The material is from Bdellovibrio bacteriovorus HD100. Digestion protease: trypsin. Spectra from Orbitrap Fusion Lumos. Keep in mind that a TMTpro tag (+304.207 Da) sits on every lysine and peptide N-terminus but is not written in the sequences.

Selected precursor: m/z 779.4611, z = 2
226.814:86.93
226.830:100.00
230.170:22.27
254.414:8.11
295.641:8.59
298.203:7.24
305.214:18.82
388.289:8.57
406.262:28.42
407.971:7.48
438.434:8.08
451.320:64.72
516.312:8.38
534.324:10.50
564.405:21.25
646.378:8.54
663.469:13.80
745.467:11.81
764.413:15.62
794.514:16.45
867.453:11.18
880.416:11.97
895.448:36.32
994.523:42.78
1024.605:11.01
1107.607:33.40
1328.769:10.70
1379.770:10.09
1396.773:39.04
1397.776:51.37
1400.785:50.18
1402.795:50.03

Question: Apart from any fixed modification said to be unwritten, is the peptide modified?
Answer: No, none.

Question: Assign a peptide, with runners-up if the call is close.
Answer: TQTEMVLK [99%]

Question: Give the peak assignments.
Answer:
- cleaved tag, 305.21
- b1, 406.26
- y1, 451.32
- b2-18, 516.31
- b2, 534.32
- y2, 564.41
- y3, 663.47
- b4, 764.41
- y4, 794.51
- a5, 867.45
- b5, 895.45
- b6, 994.52
- y6, 1024.61
- b7, 1107.61

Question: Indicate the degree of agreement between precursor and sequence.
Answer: From the calculated m/z, 779.4619, an error of -1.1 ppm follows.

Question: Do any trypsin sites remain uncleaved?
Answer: Zero missed sites.

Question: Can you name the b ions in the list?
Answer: b1, b2, b4, b5, b6 and b7.